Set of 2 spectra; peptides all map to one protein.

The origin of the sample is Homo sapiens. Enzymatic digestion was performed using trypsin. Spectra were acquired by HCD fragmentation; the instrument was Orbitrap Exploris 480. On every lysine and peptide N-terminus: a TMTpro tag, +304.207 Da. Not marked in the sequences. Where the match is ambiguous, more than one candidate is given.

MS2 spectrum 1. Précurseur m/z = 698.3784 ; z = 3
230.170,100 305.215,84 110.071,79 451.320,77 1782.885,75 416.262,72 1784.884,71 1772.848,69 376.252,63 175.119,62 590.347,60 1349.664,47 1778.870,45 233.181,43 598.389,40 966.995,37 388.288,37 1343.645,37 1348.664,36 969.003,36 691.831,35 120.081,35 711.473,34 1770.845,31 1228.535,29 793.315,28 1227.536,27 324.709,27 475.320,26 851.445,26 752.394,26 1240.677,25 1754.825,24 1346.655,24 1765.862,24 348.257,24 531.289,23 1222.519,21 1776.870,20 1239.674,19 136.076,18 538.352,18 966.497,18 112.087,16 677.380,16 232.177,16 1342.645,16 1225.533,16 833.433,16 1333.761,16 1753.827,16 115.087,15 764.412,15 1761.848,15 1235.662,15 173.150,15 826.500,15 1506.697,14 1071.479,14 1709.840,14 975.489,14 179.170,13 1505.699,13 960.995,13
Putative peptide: AVDSSSMREDLFK - firm, 99%
Fragment ions:
230.170,100 [?] 305.215,84 [tag ion] 110.071,79 [?] 451.320,77 [y(1)] 1782.885,75 [?] 416.262,72 [?] 1784.884,71 [?] 1772.848,69 [?] 376.252,63 [b(1)] 175.119,62 [?] 590.347,60 [b(3)] 1349.664,47 [?] 1778.870,45 [?] 233.181,43 [?] 598.389,40 [y(2)] 966.995,37 [?] 388.288,37 [?] 1343.645,37 [?] 1348.664,36 [?] 969.003,36 [?] 691.831,35 [b(10)^2+] 120.081,35 [Imm-F] 711.473,34 [y(3)] 1770.845,31 [?] 1228.535,29 [?] 793.315,28 [?] 1227.536,27 [?] 324.709,27 [?] 475.320,26 [b(2)] 851.445,26 [b(6)] 752.394,26 [y(10)^2+] 1240.677,25 [?] 1754.825,24 [?] 1346.655,24 [?] 1765.862,24 [?] 348.257,24 [a(1)] 531.289,23 [?] 1222.519,21 [?] 1776.870,20 [?] 1239.674,19 [?] 136.076,18 [?] 538.352,18 [?] 966.497,18 [?] 112.087,16 [Imm-R-17] 677.380,16 [b(4)] 232.177,16 [?] 1342.645,16 [?] 1225.533,16 [?] 833.433,16 [b(6)-18] 1333.761,16 [?] 1753.827,16 [?] 115.087,15 [?] 764.412,15 [b(5)] 1761.848,15 [?] 1235.662,15 [?] 173.150,15 [?] 826.500,15 [y(4)] 1506.697,14 [?] 1071.479,14 [?] 1709.840,14 [?] 975.489,14 [?] 179.170,13 [?] 1505.699,13 [?] 960.995,13 [?]

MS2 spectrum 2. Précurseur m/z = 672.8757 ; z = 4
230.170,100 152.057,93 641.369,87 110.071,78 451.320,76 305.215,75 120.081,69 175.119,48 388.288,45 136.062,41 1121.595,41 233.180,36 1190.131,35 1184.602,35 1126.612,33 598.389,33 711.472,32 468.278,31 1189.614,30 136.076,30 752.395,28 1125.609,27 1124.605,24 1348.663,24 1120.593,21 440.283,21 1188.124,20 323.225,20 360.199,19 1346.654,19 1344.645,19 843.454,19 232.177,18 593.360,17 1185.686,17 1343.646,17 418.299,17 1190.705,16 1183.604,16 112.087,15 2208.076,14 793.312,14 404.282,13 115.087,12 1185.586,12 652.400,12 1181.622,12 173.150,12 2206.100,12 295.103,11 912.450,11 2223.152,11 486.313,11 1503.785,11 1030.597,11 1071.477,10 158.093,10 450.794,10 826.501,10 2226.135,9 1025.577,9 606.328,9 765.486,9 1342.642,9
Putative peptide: YKAVDSSSMREDLFK - firm, 99%
Fragment ions:
230.170,100 [?] 152.057,93 [?] 641.369,87 [?] 110.071,78 [?] 451.320,76 [y(1)] 305.215,75 [tag ion] 120.081,69 [Imm-F] 175.119,48 [?] 388.288,45 [?] 136.062,41 [?] 1121.595,41 [?] 233.180,36 [?] 1190.131,35 [?] 1184.602,35 [?] 1126.612,33 [?] 598.389,33 [y(2)] 711.472,32 [y(3)] 468.278,31 [b(1)] 1189.614,30 [?] 136.076,30 [Imm-Y] 752.395,28 [y(10)^2+] 1125.609,27 [?] 1124.605,24 [?] 1348.663,24 [?] 1120.593,21 [?] 440.283,21 [a(1)] 1188.124,20 [?] 323.225,20 [?] 360.199,19 [?] 1346.654,19 [?] 1344.645,19 [?] 843.454,19 [?] 232.177,18 [?] 593.360,17 [b(5)^2+] 1185.686,17 [?] 1343.646,17 [?] 418.299,17 [?] 1190.705,16 [?] 1183.604,16 [?] 112.087,15 [Imm-R-17] 2208.076,14 [?] 793.312,14 [?] 404.282,13 [?] 115.087,12 [?] 1185.586,12 [?] 652.400,12 [?] 1181.622,12 [?] 173.150,12 [?] 2206.100,12 [?] 295.103,11 [?] 912.450,11 [?] 2223.152,11 [?] 486.313,11 [b(3)^2+] 1503.785,11 [y(10)] 1030.597,11 [?] 1071.477,10 [?] 158.093,10 [?] 450.794,10 [b(2)^2+] 826.501,10 [y(4)] 2226.135,9 [?] 1025.577,9 [?] 606.328,9 [?] 765.486,9 [?] 1342.642,9 [?]

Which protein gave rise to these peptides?
Transcription elongation regulator 1 (TCERG1, O14776).

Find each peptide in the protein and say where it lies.
YKAVDSSSMREDLFK (827-841), AVDSSSMREDLFK (829-841).

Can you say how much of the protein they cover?
15 of the 1098 residues, or 1%.